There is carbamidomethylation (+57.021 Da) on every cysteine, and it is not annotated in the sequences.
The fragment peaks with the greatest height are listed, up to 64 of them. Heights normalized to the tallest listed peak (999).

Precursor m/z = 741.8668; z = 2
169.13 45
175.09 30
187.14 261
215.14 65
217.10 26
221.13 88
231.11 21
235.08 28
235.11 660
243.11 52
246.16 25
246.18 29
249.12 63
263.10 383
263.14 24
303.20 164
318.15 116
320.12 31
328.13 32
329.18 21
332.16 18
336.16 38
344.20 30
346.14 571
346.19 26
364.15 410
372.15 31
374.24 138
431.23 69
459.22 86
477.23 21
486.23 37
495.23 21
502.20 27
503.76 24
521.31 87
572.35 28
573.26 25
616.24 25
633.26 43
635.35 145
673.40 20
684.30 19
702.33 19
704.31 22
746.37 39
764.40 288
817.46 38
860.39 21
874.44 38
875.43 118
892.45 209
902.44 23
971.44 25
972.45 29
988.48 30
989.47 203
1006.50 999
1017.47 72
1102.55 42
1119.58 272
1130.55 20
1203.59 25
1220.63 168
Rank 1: DFTINQENFAGVK
Confidence: confident, 99%
Modified residues: none
Calculated monoisotopic mass: 1481.7151 Da
Backbone bonds with an ion: 10 of 12
From protein: P-type domain-containing protein (RvY_01015-1, A0A1D1UPJ7)
Protein positions: 432-444
Protein's organism: Ramazzottius varieornatus
Order taken from the database: D1-F2, V12-K13
Fragment ions:
m/z 1006.50: y9
m/z 235.11: a2
m/z 346.14: b3-H2O
m/z 364.15: b3
m/z 263.10: b2
m/z 764.40: y7
m/z 1119.58: y10
m/z 187.14: int. TI-CO
m/z 892.45: y8
m/z 989.47: y9-NH3
m/z 1220.63: y11
m/z 303.20: y3
m/z 635.35: y6
m/z 374.24: y4
m/z 875.43: y8-NH3
m/z 221.13: int. FT-CO
m/z 521.31: y5
m/z 215.14: int. TI
m/z 249.12: int. FT
m/z 243.11: int. NQ
m/z 1102.55: y10-NH3
m/z 336.16: a3
m/z 874.44: y8-H2O
m/z 372.15: int. NQE
m/z 988.48: y9-H2O
m/z 246.18: y2
m/z 1203.59: y11-NH3
m/z 573.26: b5-H2O
m/z 503.76: y9^2+
m/z 231.11: int. FT-H2O
m/z 329.18: int. TIN
m/z 477.23: b4

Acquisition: The study's record names Ramazzottius varieornatus and Hypsibius exemplaris. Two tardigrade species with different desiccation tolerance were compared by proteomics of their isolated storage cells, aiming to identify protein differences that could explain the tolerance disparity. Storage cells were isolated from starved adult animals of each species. Recorded for this sample: material: storage cells; treatment: starved 48 h. Digestion protease: trypsin. Fragmentation: HCD; instrument: Orbitrap Exploris 480.